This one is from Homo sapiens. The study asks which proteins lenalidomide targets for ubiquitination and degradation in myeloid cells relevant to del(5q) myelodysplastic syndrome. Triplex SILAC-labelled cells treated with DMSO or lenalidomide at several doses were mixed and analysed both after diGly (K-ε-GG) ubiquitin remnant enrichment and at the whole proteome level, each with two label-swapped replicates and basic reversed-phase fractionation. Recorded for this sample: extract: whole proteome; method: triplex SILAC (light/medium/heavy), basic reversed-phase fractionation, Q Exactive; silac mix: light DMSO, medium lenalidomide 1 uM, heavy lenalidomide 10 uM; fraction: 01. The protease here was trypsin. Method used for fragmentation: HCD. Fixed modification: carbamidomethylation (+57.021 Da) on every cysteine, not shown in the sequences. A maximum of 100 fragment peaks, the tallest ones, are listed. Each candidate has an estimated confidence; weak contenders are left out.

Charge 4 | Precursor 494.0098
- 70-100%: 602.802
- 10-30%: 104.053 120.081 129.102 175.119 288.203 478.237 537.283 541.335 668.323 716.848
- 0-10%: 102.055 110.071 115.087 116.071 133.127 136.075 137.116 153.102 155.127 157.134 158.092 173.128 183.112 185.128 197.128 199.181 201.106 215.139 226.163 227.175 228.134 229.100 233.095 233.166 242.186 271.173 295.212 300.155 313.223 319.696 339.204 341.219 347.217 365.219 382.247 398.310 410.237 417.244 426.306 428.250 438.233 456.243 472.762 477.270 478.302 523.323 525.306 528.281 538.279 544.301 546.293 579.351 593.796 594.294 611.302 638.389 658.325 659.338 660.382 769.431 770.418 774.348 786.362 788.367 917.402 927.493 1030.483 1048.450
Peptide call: LKALDPMMEREIEELR (secure)
Mods: none | Explained intensity: 70% | Cleavages seen: 12 of 15 | Source protein: Serine/threonine-protein kinase 3 (STK3, Q13188) | Protein's organism: Homo sapiens | Order taken from the database: L1-K2, R10-I12
Marked peaks: 602.802: y9++, 668.323: y10++, 104.053: M immonium, 288.203: y2, 716.848: y11++, 537.283: y8++, 541.335: b5, 478.237: y11+++, 175.119: y1, 523.323: b5-H2O, 428.250: internal KALD, 638.389: b6, 472.762: y7++, 417.244: y3, 546.293: y4, 426.306: b4, 157.134: internal AL-CO, 271.173: b5++, 201.106: internal PM-CO, 319.696: b6++, 769.431: b7, 242.186: b2, 528.281: y4-H2O, 313.223: b3, 594.294: y9-NH3++, 185.128: internal AL, 593.796: y9-H2O++, 102.055: E immonium, 300.155: internal ALD, 158.092: y1-NH3, 398.310: a4, 229.100: internal PM, 295.212: b3-H2O, 927.493: y7-NH3